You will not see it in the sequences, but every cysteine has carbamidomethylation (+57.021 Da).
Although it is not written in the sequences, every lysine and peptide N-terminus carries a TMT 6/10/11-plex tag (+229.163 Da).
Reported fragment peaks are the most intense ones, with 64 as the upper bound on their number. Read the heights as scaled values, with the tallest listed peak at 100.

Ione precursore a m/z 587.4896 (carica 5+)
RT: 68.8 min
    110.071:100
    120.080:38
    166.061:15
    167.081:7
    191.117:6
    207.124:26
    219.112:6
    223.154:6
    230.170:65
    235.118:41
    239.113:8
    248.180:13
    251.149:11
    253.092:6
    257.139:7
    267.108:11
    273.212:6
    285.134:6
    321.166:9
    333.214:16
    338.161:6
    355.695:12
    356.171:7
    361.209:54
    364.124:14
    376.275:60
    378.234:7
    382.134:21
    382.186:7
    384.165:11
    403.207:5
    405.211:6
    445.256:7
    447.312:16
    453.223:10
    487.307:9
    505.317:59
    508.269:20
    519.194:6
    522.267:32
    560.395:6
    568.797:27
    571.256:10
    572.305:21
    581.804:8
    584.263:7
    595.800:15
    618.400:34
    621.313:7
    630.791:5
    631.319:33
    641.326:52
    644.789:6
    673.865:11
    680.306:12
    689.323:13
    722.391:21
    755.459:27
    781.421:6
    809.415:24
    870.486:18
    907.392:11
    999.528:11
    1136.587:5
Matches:
#1 MPNS[Phospho]PAPHFAMPPIHEDHLEK (99%)
Elemental formula: C123[13C]8H200N31[15N]2O37PS2 | Theoretical neutral mass: 2932.4171 Da | Cleavages seen: 15 of 20 | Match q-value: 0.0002 | Protein: Beta/gamma crystallin domain-containing protein 1 (CRYBG1, Q9Y4K1) | Taxon: Homo sapiens | Precursor neutral mass: 2932.412 Da
Fragment annotation:
| m/z | ion |
|---|---|
| 110.071 | immonium H |
| 230.170 | cleaved tag |
| 376.275 | y_1 |
| 505.317 | y_2 |
| 361.209 | b_1 |
| 641.326 | b_4-H3PO4 |
| 235.118 | int(PH) |
| 120.080 | immonium F |
| 618.400 | y_3 |
| 631.319 | b_10-H3PO4++ |
| 522.267 | b_8-H3PO4++ |
| 568.797 | y_7++ |
| 755.459 | y_4 |
| 207.124 | int(PH-CO) |
| 809.415 | b_6-H3PO4 |
| 722.391 | y_10++ |
| 572.305 | b_3 |
| 382.134 | int(HED) |
| 870.486 | y_5 |
| 333.214 | a_1 |
| 595.800 | b_9-H3PO4++ |
| 364.124 | int(HED-H2O) |
| 689.323 | int(PPIHED) |
| 680.306 | b_10++ |
| 673.865 | y_9++ |
| 267.108 | int(HE) |
| 907.392 | b_6 |
| 999.528 | y_6 |
| 251.149 | int(IH) |
| 571.256 | b_8++ |
| 453.223 | int(APHF) |
| 487.307 | y_2-H2O |
| 239.113 | int(HE-CO) |
| 382.186 | int(PHF) |
| 621.313 | int(PAPHFA) |
| 445.256 | int(PPIH) |
| 356.171 | int(HFA) |
| 584.263 | int(PHFAM) |
| 257.139 | int(HF-CO) |
| 378.234 | y_4++ |
| 644.789 | b_9++ |
| 253.092 | int(DH) |
| 519.194 | int(HEDH) |
| 191.117 | int(FA-CO) |
| 285.134 | int(HF) |
| 223.154 | int(IH-CO) |
| 219.112 | int(FA) |
| 1136.587 | y_7 |
| 403.207 | int(PAPH) |

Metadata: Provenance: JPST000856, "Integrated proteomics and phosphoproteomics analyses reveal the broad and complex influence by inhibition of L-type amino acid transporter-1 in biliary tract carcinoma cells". Organism(s): Homo sapiens. Conditions of this sample: strain: KKU-213; material: biliary tract cancer cells; extract: IMAC phosphopeptide enrichment. Digestion enzyme: trypsin. MS used: Q Exactive.